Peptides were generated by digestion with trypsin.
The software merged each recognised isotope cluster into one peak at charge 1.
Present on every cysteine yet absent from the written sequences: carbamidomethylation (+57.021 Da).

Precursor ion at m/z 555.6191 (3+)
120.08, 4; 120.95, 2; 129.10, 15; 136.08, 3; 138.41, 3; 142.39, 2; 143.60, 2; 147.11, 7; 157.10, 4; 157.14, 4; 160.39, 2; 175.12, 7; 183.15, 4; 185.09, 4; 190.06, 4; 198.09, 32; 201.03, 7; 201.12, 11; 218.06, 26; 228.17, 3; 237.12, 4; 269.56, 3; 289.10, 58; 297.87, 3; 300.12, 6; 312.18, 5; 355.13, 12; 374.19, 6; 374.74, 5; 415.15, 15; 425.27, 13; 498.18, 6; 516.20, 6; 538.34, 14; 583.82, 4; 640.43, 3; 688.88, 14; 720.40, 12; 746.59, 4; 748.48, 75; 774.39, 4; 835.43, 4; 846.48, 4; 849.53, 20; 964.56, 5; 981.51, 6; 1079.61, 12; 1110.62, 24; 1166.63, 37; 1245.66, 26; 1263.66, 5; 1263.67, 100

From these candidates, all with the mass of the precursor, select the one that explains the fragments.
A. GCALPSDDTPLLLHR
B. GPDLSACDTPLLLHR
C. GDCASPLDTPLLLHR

Option A.

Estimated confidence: 0.99
Fragment assignments:
157.10 internal-PS-CO
175.12 y1
185.09 internal-PS
190.06 a2
218.06 b2
289.10 b3
300.12 internal-PSD
312.18 y2
374.74 y6^2+
415.15 internal-PSDD
425.27 y3
516.20 internal-PSDDT
538.34 y4
583.82 y10^2+
688.88 y12^2+
748.48 y6
849.53 y7
964.56 y8
1079.61 y9
1166.63 y10
1245.66 y11-H2O
1263.67 y11